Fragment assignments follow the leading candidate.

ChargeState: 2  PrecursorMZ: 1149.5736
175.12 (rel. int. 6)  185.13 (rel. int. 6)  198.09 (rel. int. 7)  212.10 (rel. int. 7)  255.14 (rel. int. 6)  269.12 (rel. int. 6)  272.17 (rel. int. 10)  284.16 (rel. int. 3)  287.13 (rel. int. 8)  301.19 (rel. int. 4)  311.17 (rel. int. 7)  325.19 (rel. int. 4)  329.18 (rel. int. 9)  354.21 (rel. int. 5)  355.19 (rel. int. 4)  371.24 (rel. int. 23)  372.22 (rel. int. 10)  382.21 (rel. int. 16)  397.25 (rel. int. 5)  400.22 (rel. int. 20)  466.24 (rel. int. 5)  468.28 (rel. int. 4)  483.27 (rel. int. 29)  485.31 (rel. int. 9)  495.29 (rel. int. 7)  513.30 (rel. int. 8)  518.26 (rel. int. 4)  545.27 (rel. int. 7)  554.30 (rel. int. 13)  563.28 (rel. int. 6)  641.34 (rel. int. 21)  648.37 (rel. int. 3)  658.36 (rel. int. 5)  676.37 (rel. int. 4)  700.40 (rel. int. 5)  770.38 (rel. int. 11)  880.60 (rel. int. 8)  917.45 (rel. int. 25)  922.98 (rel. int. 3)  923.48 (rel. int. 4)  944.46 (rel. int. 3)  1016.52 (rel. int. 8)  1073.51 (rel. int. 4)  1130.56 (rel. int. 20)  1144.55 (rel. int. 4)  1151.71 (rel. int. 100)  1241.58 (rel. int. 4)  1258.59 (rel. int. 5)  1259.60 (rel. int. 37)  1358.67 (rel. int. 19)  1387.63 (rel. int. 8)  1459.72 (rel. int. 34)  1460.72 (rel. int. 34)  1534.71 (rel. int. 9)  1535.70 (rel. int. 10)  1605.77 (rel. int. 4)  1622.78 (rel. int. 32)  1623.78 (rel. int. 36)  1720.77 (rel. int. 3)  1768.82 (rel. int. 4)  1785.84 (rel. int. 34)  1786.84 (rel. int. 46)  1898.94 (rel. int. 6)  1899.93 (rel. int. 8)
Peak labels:
- 175.12: y1 +R
- 272.17: y2 +P
- 483.27: y4 +PN
- 554.30: y5 +A
- 641.34: y6 +S
- 770.38: y7 +E
- 917.45: y8 +F
- 1016.52: y9 +V
- 1130.56: y10 +N
- 1259.60: y11 +E
- 1358.67: y12 +V
- 1459.72: y13 +T
- 1622.78: y14 +Y
- 1785.84: y15 +Y
- 1898.94: y16 +I
- 185.13: b2 +AL
- 329.18: b4 +GS
- 400.22: b5 +A
- 513.30: b6 +I
- 676.37: b7 +Y
- 255.14: y2-NH3
- 466.24: y4-NH3
- 1241.58: y11-H2O
- 1605.77: y14-NH3
- 1768.82: y15-NH3
- 311.17: b4-H2O
- 382.21: b5-H2O
- 495.29: b6-H2O
- 658.36: b7-H2O
- 301.19: a4
- 372.22: a5
- 485.31: a6
- 648.37: a7
- 212.10: internal-PN
- 1460.72: y13 isotope
- 1623.78: y14 isotope
- 1786.84: y15 isotope
- 1899.93: y16 isotope
Putative peptide: ALGSAIYYTVENVFESAPNPR
Reliability: 99%
Mods: none; Chemical formula: C104H156N26O33; Theoretical neutral mass: 2297.1328 Da; Mass error: -0.1 ppm; Backbone bonds with an ion: 17 of 20; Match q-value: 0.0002; Precursor neutral mass: 2297.133 Da; Order taken from the database: A1-L2, G3-S4, P18-N19
Another precursor seems to contribute: ASAFNSWFENAEEDLTDPVR (2+), giving y3 371.24, y6 700.40, y8 944.46, y9 1073.51, y10 1144.55, y11 1258.59, y12 1387.63, y13 1534.71

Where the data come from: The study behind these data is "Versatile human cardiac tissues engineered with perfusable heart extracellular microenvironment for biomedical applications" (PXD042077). Sample: Sus scrofa domesticus. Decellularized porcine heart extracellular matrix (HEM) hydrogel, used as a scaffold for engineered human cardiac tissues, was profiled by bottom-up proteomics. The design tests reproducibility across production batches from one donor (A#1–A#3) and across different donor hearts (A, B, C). The sample: material: decellularized heart extracellular matrix hydrogel. The proteins underwent trypsin digestion. The instrument was Q Exactive HF, and the fragmentation method was HCD.